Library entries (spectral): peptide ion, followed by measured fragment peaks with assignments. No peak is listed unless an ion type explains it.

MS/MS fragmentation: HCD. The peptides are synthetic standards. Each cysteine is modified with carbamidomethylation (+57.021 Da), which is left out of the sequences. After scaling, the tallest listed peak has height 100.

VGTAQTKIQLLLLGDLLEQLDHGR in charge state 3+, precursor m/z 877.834
175.119 7 y1
227.175 8 LL internal
232.140 26 y2
258.145 9 b3
311.171 9 b4-H2O
329.181 8 b4
369.199 47 y3
399.223 17 LLGD internal
427.709 8 y7²⁺
457.239 13 b5
464.267 9 b9²⁺
484.256 8 y8²⁺
511.803 11 b10-H2O²⁺
512.304 12 b10-H2O²⁺ M+1
520.808 43 b10²⁺
540.277 8 b6-H2O
540.794 21 y9²⁺
558.288 11 b6
568.345 16 b11-H2O²⁺
577.351 66 b11²⁺
597.310 29 y5
624.886 12 b12-H2O²⁺
625.387 13 b12-H2O²⁺ M+1
626.818 19 y11²⁺
633.893 59 b12²⁺
683.360 29 y12²⁺
686.383 11 b7
690.435 23 b13²⁺
725.368 36 y6
739.902 15 y13²⁺
776.459 58 b15²⁺
792.119 12 y21³⁺
796.442 9 y14²⁺
799.469 14 b8
825.801 14 y22³⁺
832.999 17 b16²⁺
844.811 16 y23³⁺
852.988 9 y15²⁺
854.411 84 y7
871.830 67 prec-H2O³⁺
917.015 9 y16²⁺
927.526 14 b9
967.496 59 y8
973.558 16 y17²⁺
1037.609 13 y18²⁺
1040.612 21 b10
1080.580 21 y9
1088.129 25 y19²⁺
1143.652 7 y20-NH3²⁺
1152.156 14 y20²⁺
1153.693 30 b11
1195.604 19 y10
1200.684 11 b22²⁺
1252.628 100 y11
1266.783 21 b12
1365.714 33 y12
1379.867 9 b13
1478.794 14 y13
Match confidence: 0.99